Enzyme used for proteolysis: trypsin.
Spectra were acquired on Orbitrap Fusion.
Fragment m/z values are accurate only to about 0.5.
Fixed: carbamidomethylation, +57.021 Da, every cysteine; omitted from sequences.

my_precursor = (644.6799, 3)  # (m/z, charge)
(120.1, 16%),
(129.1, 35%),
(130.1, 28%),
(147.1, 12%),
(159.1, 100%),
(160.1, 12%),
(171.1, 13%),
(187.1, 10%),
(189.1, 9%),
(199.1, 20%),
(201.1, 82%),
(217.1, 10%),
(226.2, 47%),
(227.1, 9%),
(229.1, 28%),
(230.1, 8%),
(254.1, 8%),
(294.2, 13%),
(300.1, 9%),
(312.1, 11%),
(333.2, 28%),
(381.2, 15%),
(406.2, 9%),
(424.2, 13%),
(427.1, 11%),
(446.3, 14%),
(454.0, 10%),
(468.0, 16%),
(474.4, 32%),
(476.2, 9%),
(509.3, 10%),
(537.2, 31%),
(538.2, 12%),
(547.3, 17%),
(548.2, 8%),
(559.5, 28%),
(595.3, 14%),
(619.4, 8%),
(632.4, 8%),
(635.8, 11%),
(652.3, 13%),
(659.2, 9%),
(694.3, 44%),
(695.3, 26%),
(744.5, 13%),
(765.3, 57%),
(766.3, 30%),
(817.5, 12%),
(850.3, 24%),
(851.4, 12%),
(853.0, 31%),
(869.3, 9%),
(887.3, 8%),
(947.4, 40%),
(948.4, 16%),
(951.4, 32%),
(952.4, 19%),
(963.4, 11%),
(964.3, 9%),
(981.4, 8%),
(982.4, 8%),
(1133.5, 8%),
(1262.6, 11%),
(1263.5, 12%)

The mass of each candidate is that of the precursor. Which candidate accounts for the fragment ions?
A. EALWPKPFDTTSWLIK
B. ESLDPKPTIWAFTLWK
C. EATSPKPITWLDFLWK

Option B: ESLDPKPTIWAFTLWK. b and y ions matched in the spectrum: 6 for A, 13 for B and 4 for C.

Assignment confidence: 99%
Assigned peaks:
* 159.1 = immonium W
* 765.3 = y6+
* 694.3 = y5+
* 129.1 = y1-H2O+
* 951.4 = y7+
* 766.3 = y6+ M+1
* 333.2 = y2+
* 695.3 = y5+ M+1
* 850.3 = b8-H2O+
* 952.4 = y7+ M+1
* 547.3 = y4+
* 120.1 = immonium F
* 446.3 = y3+
* 652.3 = b6-H2O+
* 744.5 = y12++
* 147.1 = y1+
* 851.4 = b8-H2O+ M+1
* 312.1 = b3-H2O+
* 1262.6 = y10+
* 427.1 = b4-H2O+
* 217.1 = b2+
* 189.1 = a2+
* 476.2 = y7++
* 548.2 = y4+ M+1
* 981.4 = b9+